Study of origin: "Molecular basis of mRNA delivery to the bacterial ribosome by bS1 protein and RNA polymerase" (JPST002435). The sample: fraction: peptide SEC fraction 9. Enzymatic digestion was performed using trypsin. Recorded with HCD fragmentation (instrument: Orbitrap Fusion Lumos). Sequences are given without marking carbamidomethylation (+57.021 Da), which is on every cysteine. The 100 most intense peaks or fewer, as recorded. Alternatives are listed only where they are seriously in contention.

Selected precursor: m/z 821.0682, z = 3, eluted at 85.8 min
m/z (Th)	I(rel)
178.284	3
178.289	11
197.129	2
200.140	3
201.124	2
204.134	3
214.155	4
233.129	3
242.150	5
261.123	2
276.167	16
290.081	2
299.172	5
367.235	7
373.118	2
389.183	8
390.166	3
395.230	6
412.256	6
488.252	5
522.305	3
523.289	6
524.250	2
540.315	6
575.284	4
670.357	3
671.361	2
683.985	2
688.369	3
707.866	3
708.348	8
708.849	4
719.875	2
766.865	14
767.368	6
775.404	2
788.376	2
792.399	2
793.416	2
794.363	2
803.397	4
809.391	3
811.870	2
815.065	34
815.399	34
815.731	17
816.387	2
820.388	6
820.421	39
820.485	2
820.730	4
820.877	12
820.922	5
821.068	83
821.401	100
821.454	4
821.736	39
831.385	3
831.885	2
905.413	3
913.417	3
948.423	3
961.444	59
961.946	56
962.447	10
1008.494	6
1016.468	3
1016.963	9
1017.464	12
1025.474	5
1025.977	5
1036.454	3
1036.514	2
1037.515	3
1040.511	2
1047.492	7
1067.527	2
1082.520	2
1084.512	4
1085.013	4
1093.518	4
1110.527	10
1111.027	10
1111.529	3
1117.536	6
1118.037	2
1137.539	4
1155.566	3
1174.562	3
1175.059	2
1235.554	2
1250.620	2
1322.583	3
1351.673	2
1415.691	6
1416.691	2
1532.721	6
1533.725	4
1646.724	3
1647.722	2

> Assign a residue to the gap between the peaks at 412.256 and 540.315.
They sit 128.059 apart, and that matches glutamine (Q) (residue mass 128.059).

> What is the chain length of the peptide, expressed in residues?
21 residues.

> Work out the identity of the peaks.
276.167 → y2 +TR
905.413 → y7
1036.454 → y8 +M
1235.554 → y10 +QA
1322.583 → y11 +S
1532.721 → y13 +PI
766.865 → y13^2
831.385 → y14^2 +E
961.444 → y16^2 +PY
1025.474 → y17^2 +Q
1110.527 → y19^2 +GL
242.150 → b2 +QL
299.172 → b3 +G
412.256 → b4 +L
540.315 → b5 +Q
1093.518 → b19^2
1016.468 → y17-H2O^2
1016.963 → y17-NH3^2
395.230 → b4-NH3
522.305 → b5-H2O
523.289 → b5-NH3
1084.512 → b19-H2O^2
214.155 → a2
815.065 → p-H2O^3
821.068 → p^3
201.124 → internal IS
233.129 → internal PY-CO
261.123 → internal PY
389.183 → internal QPY
390.166 → internal PYE
767.368 → y13^2 isotope
815.399 → p-H2O^3 isotope
815.731 → p-H2O^3 2nd isotope
821.401 → p^3 isotope
821.736 → p^3 2nd isotope
831.885 → y14^2 isotope
961.946 → y16^2 isotope
962.447 → y16^2 2nd isotope
1017.464 → y17-NH3^2 isotope
1025.977 → y17^2 isotope
1085.013 → b19-H2O^2 isotope
1111.027 → y19^2 isotope
1111.529 → y19^2 2nd isotope
1533.725 → y13 isotope

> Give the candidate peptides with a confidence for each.
QLGLQPYEPISQAMHEFTDTR (confidence 0.99)

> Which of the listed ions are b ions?
b2, b3, b4, b5 and b19.